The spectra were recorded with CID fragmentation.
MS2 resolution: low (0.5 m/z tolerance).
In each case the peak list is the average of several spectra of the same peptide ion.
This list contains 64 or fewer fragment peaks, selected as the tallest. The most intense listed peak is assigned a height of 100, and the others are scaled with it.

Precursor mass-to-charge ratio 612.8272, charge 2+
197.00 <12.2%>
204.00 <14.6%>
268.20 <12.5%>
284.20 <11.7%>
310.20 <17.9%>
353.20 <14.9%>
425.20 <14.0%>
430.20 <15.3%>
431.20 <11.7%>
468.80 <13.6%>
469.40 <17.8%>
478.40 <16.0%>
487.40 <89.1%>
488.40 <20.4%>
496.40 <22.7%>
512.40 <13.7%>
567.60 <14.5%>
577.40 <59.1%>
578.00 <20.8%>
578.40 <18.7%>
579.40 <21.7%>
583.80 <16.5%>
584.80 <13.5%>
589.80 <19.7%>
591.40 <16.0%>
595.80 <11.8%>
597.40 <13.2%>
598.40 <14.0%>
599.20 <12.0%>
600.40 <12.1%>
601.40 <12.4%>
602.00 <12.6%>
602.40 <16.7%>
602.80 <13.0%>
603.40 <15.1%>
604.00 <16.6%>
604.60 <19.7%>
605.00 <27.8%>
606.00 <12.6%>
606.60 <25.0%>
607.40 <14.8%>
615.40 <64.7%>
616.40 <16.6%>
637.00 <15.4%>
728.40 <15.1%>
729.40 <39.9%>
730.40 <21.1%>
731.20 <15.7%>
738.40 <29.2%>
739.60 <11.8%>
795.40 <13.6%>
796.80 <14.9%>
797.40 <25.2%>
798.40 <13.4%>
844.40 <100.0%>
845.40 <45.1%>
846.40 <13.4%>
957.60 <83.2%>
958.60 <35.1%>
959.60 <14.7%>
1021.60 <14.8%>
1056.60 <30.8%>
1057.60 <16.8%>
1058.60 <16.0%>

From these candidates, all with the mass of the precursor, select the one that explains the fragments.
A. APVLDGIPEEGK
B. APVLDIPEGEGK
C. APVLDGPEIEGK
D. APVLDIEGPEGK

APVLDIEGPEGK, option D.

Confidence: 0.99
Marked peaks:
  268.20 b3
  353.20 a4
  430.20 y4
  478.40 b5-H2O
  487.40 y5
  488.40 y5 isotope
  496.40 b5
  577.40 y11++
  591.40 b6-H2O
  604.00 prec-H2O++
  729.40 y7
  730.40 y7 isotope
  738.40 b7
  739.60 b7 isotope
  795.40 b8
  844.40 y8
  845.40 y8 isotope
  957.60 y9
  958.60 y9 isotope
  1021.60 b10
  1056.60 y10
  1057.60 y10 isotope